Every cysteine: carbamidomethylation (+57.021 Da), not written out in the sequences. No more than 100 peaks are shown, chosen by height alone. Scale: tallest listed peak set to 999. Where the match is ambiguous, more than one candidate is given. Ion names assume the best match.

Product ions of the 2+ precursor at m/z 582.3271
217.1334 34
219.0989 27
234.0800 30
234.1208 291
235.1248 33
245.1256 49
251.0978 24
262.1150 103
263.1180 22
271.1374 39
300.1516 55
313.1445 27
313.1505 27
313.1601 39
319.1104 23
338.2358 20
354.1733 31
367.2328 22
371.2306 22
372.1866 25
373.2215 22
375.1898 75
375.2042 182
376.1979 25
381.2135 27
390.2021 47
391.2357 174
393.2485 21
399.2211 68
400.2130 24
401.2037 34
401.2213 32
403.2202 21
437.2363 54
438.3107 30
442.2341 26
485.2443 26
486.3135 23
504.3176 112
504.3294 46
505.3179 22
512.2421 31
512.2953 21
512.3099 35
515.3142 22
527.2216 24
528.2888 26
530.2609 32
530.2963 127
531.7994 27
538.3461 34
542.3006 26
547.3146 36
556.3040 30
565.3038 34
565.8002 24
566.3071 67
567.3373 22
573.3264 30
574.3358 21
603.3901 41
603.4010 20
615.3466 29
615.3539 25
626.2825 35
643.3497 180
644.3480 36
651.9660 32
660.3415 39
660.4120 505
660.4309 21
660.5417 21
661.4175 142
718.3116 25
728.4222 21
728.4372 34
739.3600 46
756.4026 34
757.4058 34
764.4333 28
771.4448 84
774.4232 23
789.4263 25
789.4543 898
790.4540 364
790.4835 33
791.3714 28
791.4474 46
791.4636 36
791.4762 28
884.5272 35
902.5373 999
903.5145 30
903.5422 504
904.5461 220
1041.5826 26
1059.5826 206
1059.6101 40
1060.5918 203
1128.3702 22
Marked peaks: 391.2357 (y3), 504.3176 (y4), 603.3901 (y5), 660.4120 (y6), 789.4543 (y7), 902.5373 (y8), 262.1150 (b2), 375.2042 (b3), 660.3415 (b6), 486.3135 (y4-H2O), 771.4448 (y7-H2O), 884.5272 (y8-H2O), 756.4026 (b7-NH3), 234.1208 (a2), 573.3264 (precursor-H2O²⁺), 390.2021 (int(FLE)), 399.2211 (int(LEGV)), 401.2213 (int(GVIM)), 235.1248 (a2 isotope), 263.1180 (b2 isotope), 505.3179 (y4 isotope), 661.4175 (y6 isotope), 757.4058 (b7-NH3 isotope), 790.4540 (y7 isotope), 903.5422 (y8 isotope), 904.5461 (y8 2nd isotope)
Possible identities:
- NFLEGVIMIK, confident, 99%
Modifications: none | Elemental formula: C54H90N12O14S | Calculated monoisotopic mass: 1162.6420 Da | Mass error: -2.0 ppm | Cleavages seen: 6 of 9 | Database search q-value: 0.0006 | Source protein: Large ribosomal subunit protein uL22 (rpl22, A0ABY6HUU2) | Organism: Candidatus Lokiarchaeum | Precursor neutral mass: 1162.640 Da | Residues the ladder does not order: N1-F2, M8-K10

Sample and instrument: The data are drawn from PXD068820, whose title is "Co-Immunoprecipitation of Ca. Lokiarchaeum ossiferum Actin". Sample species: Candidatus Lokiarchaeum ossiferum. Recorded for this sample: material: formaldehyde-crosslinked cell lysate; treatment: anti-Lokiactin antibody pull-down; extract: immunoprecipitation, on-bead digest. Protease for the digest: trypsin. The mass spectrometer used for acquisition was timsTOF HT.